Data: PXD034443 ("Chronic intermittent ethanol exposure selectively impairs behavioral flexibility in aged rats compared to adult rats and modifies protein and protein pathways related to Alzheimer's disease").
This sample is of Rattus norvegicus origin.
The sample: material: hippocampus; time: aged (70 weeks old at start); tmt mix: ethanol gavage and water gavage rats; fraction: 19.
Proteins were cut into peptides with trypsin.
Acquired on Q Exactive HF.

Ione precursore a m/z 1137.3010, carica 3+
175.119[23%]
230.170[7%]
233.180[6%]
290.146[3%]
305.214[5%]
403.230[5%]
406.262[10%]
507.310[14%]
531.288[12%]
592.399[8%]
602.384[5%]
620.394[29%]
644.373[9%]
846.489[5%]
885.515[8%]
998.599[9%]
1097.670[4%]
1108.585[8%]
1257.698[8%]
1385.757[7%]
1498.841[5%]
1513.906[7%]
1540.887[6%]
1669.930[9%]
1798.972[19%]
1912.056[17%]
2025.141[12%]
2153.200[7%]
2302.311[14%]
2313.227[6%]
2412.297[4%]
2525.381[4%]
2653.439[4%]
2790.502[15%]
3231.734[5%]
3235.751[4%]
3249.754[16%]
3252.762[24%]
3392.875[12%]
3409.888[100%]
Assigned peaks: 175.119 y1 +R | 290.146 y2 +D | 403.230 y3 +L | 531.288 y4 +Q | 644.373 y5 +I | 885.515 y7 +QL | 998.599 y8 +L | 1097.670 y9 +V | 1257.698 y10 +C[+57.0215] | 1385.757 y11 +Q | 1498.841 y12 +L | 2302.311 y16 | 2790.502 y20 | 406.262 b1 +[+304.2071]-T | 507.310 b2 +T | 620.394 b3 +L | 846.489 b5 +PE | 1108.585 b7 +FD | 1540.887 b8 +K[+304.2071] | 1669.930 b9 +E | 1798.972 b10 +E | 1912.056 b11 +L | 2025.141 b12 +L | 2153.200 b13 +Q | 2313.227 b14 +C[+57.0215] | 2412.297 b15 +V | 2525.381 b16 +L | 2653.439 b17 +Q | 3235.751 b22 | 602.384 b3-H2O | 592.399 a3 | 3409.888 p | 305.214 whole tag
Best candidate: [+304.2071]-TTLPEFDK[+304.2071]EELLQC[+57.0215]VLQLIQLDR [high]
Calculated mass: 3408.8824 Da
Error: -0.4 ppm
Matched intensity: 84%
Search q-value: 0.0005
Order taken from the database: P4-E5, F6-D7